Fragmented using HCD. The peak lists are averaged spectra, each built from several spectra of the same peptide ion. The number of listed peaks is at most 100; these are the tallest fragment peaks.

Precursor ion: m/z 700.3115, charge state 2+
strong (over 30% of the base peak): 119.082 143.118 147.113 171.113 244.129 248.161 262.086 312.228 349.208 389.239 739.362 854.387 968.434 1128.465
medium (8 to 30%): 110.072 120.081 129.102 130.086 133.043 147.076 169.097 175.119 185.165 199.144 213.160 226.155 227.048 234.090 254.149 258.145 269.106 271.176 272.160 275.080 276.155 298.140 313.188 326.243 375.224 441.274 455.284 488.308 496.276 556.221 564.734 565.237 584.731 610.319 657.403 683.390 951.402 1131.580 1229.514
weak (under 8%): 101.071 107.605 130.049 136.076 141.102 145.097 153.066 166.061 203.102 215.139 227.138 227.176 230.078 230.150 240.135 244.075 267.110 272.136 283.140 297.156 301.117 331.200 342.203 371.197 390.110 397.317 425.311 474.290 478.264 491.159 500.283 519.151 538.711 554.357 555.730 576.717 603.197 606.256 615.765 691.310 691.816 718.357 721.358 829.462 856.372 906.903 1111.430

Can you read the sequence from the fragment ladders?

The neutral mass calculated from the precursor m/z 700.3115 and charge 2+ is 1398.608 Da.

y series read C-terminus first; origin at water plus a proton (19.018):
y1 147.113: +128.095 = K
y2 248.161: +101.048 = T
y3 349.208: +101.047 = T
y4 496.276: +147.068 = F
y5 610.319: +114.043 = N
y6 739.362: +129.043 = E
y7 854.387: +115.025 = D
y8 968.434: +114.047 = N
y? 1128.465: +160.031 = a mass that would fit C + G
y? 1229.514: +101.049 = T
Remainder from the last y ion to MH+: 170.10 = a mass that would fit A + V, or G + L/I

b-ion series, N-terminus onward, starting at 1.007 (a proton):
b2 171.113: +170.106 = a mass that would fit A + V, or G + L/I
b3 272.160: +101.047 = T

The steps fix [gap 170.106]T[gap 160.031]NDENFTTK, where a mass stands for residues that they leave open.

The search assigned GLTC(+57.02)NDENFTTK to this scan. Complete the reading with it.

GL accounts for the 170.106 gap (calc. 170.106).
C(+57.02) accounts for the 160.031 gap (calc. 160.031).
The whole peptide comes to 1398.609 Da, against 1398.608 measured.

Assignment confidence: 99%
Interpreted peaks:
120.08 → imm(F)
129.10 → y1-H2O
130.09 → y1-NH3
133.04 → imm(C(cam))
143.12 → a2
147.11 → y1
171.11 → b2
203.10 → internal TT
215.14 → internal LT
230.08 → internal ND
230.15 → y2-H2O
234.09 → internal TC(+57.02)-CO
244.08 → internal TC(+57.02)-H2O
248.16 → y2
254.15 → b3-H2O
262.09 → internal TC(+57.02)
272.16 → b3
275.08 → internal C(+57.02)N
331.20 → y3-H2O
349.21 → y3
390.11 → internal C(+57.02)ND
478.26 → y4-H2O
491.16 → internal TC(+57.02)ND
496.28 → y4
519.15 → internal C(+57.02)NDE
555.73 → y9-H2O^2+
556.22 → y9-NH3^2+
564.73 → y9^2+
565.24 → y9^2+ iso1
606.26 → y10-H2O^2+
610.32 → y5
691.31 → p-H2O^2+
691.82 → p-H2O^2+ iso1
721.36 → y6-H2O
739.36 → y6
854.39 → y7
951.40 → y8-NH3
968.43 → y8
1111.43 → y9-NH3
1128.47 → y9
1229.51 → y10